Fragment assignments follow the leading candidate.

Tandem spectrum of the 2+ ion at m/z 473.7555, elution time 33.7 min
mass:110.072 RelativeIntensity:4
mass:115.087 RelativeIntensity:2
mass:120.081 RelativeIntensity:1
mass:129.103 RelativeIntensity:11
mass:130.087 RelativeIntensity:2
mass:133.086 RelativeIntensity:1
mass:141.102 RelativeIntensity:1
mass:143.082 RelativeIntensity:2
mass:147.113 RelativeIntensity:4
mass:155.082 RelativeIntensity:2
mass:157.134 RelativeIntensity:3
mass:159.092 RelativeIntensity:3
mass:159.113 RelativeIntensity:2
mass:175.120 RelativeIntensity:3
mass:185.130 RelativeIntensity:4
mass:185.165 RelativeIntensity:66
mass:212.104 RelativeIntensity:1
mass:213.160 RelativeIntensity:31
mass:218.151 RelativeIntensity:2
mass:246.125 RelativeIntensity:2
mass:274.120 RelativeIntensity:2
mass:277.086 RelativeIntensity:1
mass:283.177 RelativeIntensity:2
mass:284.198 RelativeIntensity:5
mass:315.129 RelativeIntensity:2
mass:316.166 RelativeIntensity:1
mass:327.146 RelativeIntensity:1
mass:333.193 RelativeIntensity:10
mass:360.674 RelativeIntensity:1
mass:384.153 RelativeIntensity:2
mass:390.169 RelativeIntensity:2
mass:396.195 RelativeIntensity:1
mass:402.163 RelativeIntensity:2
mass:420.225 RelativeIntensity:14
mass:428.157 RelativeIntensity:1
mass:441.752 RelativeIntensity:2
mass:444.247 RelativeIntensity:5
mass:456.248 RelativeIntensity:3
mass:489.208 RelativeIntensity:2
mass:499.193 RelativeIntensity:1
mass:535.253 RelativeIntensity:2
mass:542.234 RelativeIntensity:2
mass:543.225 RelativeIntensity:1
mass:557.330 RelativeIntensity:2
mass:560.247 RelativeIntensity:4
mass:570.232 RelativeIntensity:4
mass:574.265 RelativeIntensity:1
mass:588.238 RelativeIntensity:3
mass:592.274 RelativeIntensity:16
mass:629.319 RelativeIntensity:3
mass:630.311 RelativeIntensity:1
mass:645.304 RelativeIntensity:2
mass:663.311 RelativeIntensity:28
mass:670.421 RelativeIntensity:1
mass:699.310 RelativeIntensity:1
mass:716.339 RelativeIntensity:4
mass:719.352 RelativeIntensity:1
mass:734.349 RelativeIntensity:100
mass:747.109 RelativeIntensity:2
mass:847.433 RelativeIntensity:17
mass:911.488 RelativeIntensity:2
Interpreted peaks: 147.113 y1; 333.193 y2; 420.225 y3; 535.253 y4; 592.274 y5; 663.311 y6; 734.349 y7; 847.433 y8; 213.160 b2; 284.198 b3; 129.103 y1-H2O; 130.087 y1-NH3; 316.166 y2-NH3; 574.265 y5-H2O; 645.304 y6-H2O; 716.339 y7-H2O; 185.165 a2; 115.087 int. AA-CO; 143.082 int. AA; 157.134 int. LA-CO; 185.130 int. LA; 246.125 int. SW-CO; 274.120 int. SW; 315.129 int. AAGD; 159.092 imm(W)
Hits:
1. VLAAGDSWK (secure, 99%)
Modifications: none
Theoretical neutral mass: 945.4920 Da
Share of listed intensity explained: 83%
Bonds covered: 8 of 8
Protein's organism: Homo sapiens
Residues whose order the peaks leave open: none

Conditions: Organism of origin: Homo sapiens. Fragment ions were generated by HCD.